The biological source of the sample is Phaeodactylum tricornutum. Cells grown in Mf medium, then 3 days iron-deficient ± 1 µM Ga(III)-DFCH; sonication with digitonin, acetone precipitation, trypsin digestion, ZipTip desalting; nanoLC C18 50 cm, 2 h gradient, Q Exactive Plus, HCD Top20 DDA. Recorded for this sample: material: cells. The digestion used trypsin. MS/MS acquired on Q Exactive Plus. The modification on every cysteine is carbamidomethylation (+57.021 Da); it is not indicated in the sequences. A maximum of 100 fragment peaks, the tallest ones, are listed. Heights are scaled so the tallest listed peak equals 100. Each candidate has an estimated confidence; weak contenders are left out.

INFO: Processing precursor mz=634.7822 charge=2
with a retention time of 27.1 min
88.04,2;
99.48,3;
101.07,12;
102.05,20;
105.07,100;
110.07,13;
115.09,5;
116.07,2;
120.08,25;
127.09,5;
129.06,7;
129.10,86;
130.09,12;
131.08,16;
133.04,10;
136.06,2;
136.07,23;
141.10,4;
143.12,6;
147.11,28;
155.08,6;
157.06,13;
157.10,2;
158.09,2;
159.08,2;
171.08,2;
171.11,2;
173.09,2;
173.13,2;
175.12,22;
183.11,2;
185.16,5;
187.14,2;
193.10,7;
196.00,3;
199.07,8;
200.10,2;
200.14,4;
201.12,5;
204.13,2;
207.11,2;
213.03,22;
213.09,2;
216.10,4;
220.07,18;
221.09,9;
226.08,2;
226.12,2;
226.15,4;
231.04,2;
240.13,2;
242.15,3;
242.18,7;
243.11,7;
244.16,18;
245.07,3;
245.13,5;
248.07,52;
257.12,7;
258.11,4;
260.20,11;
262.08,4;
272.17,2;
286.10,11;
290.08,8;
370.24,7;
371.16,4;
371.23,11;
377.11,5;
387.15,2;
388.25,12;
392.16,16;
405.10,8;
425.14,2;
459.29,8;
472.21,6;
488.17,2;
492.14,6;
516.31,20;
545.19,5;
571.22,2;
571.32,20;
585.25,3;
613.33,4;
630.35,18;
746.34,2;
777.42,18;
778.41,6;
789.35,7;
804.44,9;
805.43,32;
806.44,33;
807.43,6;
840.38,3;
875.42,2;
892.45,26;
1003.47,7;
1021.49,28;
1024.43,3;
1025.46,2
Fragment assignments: 147.11 = y1 +K, 260.20 = y2 +L, 388.25 = y3 +Q, 459.29 = y4 +A, 516.31 = y5 +G, 630.35 = y6 +N, 777.42 = y7 +F, 892.45 = y8 +D, 1021.49 = y9 +E, 248.07 = b2 +SC, 377.11 = b3 +E, 492.14 = b4 +D, 129.10 = y1-H2O, 130.09 = y1-NH3, 242.18 = y2-H2O, 370.24 = y3-H2O, 371.23 = y3-NH3, 613.33 = y6-NH3, 875.42 = y8-NH3, 1003.47 = y9-H2O, 220.07 = a2, 243.11 = internal NGA, 257.12 = internal GAQ, 371.16 = internal NGAQ, 405.10 = internal CED, 88.04 = D immonium, 101.07 = Q immonium, 102.05 = E immonium, 120.08 = F immonium, 133.04 = C(cam) immonium
Candidate peptides:
1. SCEDFNGAQLK - 0.99
Monoisotopic mass: 1267.5503 Da; Precursor mass error: -0.4 ppm; Intensity explained: 47%; Bonds covered: 9 of 10; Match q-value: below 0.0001; Source protein: AAA+ ATPase domain-containing protein (PHATRDRAFT_9090, B7FRC7); Position in protein: 379-389; Residues the ladder does not order: S1-C2